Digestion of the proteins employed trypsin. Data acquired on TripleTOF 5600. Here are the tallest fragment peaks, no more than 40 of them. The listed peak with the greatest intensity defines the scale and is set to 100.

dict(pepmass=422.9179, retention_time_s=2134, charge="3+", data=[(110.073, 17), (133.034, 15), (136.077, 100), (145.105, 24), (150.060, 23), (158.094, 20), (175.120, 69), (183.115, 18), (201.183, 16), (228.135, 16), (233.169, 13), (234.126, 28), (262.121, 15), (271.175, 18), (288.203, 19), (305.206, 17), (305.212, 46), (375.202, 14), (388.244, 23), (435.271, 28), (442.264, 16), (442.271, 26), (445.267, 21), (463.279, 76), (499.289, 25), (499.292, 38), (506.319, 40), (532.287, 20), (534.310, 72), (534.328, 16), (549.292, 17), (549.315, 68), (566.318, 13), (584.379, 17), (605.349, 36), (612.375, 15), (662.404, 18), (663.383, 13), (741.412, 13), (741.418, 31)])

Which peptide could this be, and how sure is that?
(+304.21)-TGAALNFLR
Est. probability: 0.99

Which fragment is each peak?
y1+ at 175.120; y2+ at 288.203; y3+ at 435.271; y4+ at 549.315; y5+ at 662.404; b2+ at 463.279; b3+ at 534.310; b4+ at 605.349; y1-NH3+ at 158.094; y2-NH3+ at 271.175; y4-NH3+ at 532.287; b2-H2O+ at 445.267; a3+ at 506.319; int LN at 228.135; int NF at 262.121; int LNF at 375.202; whole tag at 305.212

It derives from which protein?
Collagen alpha-4(VI) chain-like (COL6A3, A0ABI7ZRI3), residues 518 to 526.

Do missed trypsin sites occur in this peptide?
None present.